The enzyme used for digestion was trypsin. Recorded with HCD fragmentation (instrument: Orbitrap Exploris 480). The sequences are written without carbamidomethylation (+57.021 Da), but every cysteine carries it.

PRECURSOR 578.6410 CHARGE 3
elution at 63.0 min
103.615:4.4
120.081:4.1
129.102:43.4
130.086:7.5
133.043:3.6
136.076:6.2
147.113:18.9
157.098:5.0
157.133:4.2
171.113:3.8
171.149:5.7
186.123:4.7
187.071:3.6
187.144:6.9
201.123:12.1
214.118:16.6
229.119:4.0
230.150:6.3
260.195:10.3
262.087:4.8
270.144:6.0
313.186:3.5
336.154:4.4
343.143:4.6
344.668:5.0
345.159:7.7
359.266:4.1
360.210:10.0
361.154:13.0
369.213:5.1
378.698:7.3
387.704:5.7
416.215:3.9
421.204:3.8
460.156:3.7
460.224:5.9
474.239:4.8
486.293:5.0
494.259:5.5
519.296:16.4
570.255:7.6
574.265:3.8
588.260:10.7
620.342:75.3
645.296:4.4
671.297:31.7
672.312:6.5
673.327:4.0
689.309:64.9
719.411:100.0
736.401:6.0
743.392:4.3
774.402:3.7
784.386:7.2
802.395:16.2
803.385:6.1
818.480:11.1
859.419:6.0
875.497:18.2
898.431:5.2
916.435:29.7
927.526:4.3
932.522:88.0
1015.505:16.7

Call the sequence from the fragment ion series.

The precursor ion at m/z 578.6410 carries charge 3+, so its neutral mass is 1732.901 Da.

y series read C-terminus first; origin at water plus a proton (19.018):
y1 147.113: +128.095 = K
y2 260.195: +113.082 = L/I
y3 359.266: +99.071 = V
y4 519.296: +160.030 = C(+57.02)
y5 620.342: +101.046 = T
y6 719.411: +99.069 = V
y7 818.480: +99.069 = V
y8 875.497: +57.017 = G
y9 932.522: +57.025 = G
The gap from the last y ion to the whole peptide (MH+) is 801.39, which corresponds to a gap (residues unknown)

b series, read from the N-terminus, beginning at a proton (1.007):
b2 230.150: +229.143 = perhaps K + T (order unknown)
b(n) 416.215: +186.065 = perhaps W, or A + D, or E + G (order unknown)
b(n) 588.260: +172.045 = perhaps D + G (order unknown)
b(n) 689.309: +101.049 = T
b(n) 802.395: +113.086 = L/I
b(n) 859.419: +57.024 = G
b(n) 916.435: +57.016 = G
b(n) 1015.505: +99.070 = V

Reading, N- to C-terminus: {229.143}{186.065}{172.045}TLGGVVTCVLK (unresolved stretches are given as masses). Any L could be I.

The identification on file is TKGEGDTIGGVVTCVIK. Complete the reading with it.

229.143 Da is TK, whose residues add up to 229.143.
186.065 Da is GE, whose residues add up to 186.064.
172.045 Da is GD, whose residues add up to 172.048.
Total: 1732.903 Da calculated, 1732.901 Da from the precursor.

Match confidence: 0.99
Annotation:
147.113: y1
260.195: y2
359.266: y3
519.296: y4
620.342: y5
719.411: y6
360.210: y6^2
818.480: y7
875.497: y8
932.522: y9
230.150: b2
416.215: b4
588.260: b6
689.309: b7
345.159: b7^2
802.395: b8
859.419: b9
916.435: b10
1015.505: b11
129.102: y1-18
130.086: y1-17
270.144: b3-17
570.255: b6-18
671.297: b7-18
336.154: b7-18^2
784.386: b8-18
421.204: b9-18^2
898.431: b10-18
774.402: a8
157.098: internal GV
171.113: internal IG
186.123: internal KG
187.071: internal GE
201.123: internal VT
214.118: internal GGV
262.087: internal TC
313.186: internal GGVV
343.143: internal VTC-18
361.154: internal VTC
460.224: internal VVTC
474.239: internal TCVI
133.043: imm C(cam)